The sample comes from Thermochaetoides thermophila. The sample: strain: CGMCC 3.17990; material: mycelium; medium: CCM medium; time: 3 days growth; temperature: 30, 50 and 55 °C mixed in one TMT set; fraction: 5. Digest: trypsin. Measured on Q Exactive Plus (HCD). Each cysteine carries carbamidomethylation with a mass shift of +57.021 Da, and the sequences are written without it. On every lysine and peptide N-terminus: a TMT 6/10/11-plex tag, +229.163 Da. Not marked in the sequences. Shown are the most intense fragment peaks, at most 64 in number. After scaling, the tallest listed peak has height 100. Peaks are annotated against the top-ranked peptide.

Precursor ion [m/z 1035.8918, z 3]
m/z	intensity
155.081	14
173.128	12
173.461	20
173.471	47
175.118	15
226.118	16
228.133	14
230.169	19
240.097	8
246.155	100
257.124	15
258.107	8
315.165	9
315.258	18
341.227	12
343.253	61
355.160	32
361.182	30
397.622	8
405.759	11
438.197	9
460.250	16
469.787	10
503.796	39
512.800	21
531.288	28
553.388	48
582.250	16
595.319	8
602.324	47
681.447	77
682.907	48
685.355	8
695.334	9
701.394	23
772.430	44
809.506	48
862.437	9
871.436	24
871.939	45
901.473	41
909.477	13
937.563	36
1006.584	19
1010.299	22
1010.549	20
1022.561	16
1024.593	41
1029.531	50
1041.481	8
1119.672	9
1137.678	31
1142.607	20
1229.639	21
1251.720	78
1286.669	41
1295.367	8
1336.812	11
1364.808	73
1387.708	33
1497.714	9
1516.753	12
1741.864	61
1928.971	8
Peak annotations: 175.118 y1 +R, 246.155 y2 +A, 361.182 y3 +D, 460.250 y4 +V, 531.288 y5 +A, 602.324 y6 +A, 701.394 y7 +V, 772.430 y8 +A, 901.473 y9 +E, 1029.531 y10 +Q, 1142.607 y11 +L, 1229.639 y12 +S, 1286.669 y13 +G, 1387.708 y14 +T, 1516.753 y15 +E, 1741.864 y18 +PGA, 871.436 y18++, 343.253 b1 +I, 553.388 b3 +PL, 681.447 b4 +Q, 809.506 b5 +Q, 937.563 b6 +Q, 1024.593 b7 +S, 1137.678 b8 +I, 1251.720 b9 +N, 1364.808 b10 +L, 685.355 y14-H2O++, 862.437 y18-H2O++, 1006.584 b7-H2O, 1119.672 b8-H2O, 315.258 a1, 1336.812 a10, 155.081 int PG, 226.118 int PGA, 228.133 int IN, 240.097 int QE-H2O, 257.124 int QQ, 258.107 int QE, 315.165 int SIN, 355.160 int PGAE, 595.319 int PLQQQ, 230.169 intact tag, 871.939 y18++ isotope
Top candidate: IPLQQQSINLPGAETGSLQEAVAAVDAR, probability 99%
PTMs: only the fixed ones; Precursor mass error: -4.3 ppm; Backbone bonds with an ion: 24 of 27; Organism: Chaetomium thermophilum; Measured neutral mass: 3104.654 Da; Order taken from the database: P2-L3, P11-A13